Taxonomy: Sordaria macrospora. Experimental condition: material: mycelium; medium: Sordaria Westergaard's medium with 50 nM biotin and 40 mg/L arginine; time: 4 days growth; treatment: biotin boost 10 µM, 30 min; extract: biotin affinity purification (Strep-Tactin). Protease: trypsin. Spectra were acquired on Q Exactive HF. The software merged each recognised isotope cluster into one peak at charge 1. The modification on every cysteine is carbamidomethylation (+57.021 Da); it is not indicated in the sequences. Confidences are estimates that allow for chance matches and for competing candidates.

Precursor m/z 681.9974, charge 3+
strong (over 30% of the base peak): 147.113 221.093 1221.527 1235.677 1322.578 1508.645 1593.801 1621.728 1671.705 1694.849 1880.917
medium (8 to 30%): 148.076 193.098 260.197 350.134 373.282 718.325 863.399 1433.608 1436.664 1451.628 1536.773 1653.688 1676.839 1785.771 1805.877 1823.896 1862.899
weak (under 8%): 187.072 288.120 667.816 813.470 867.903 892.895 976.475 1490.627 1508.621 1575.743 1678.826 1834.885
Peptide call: YGETGWDHREPS[Formyl]LDIIK
Estimated confidence: 85%
Alternatives: nothing close
Modifications: formylation on S12; Elemental formula: C91H134N24O30; Calculated monoisotopic mass: 2042.9698 Da; Error: +0.3 ppm; Bond coverage: 10 of 16; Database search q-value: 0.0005; Protein match: Biotin carboxylase (SMACR_09567, A0A8S8ZG96); Protein's organism: Sordaria macrospora; Measured neutral mass: 2042.970 Da
Identified fragments: 147.113 -> y1 | 260.197 -> y2 | 373.282 -> y3 | 813.470 -> y7 | 1235.677 -> y10 | 1536.773 -> y12 | 1593.801 -> y13 | 1694.849 -> y14 | 1823.896 -> y15 | 1880.917 -> y16 | 221.093 -> b2 | 350.134 -> b3 | 1671.705 -> b14 | 892.895 -> b15^2 | 1676.839 -> y14-18 | 1805.877 -> y15-18 | 1862.899 -> y16-18 | 1653.688 -> b14-18 | 193.098 -> a2 | 187.072 -> GE internal | 288.120 -> GET internal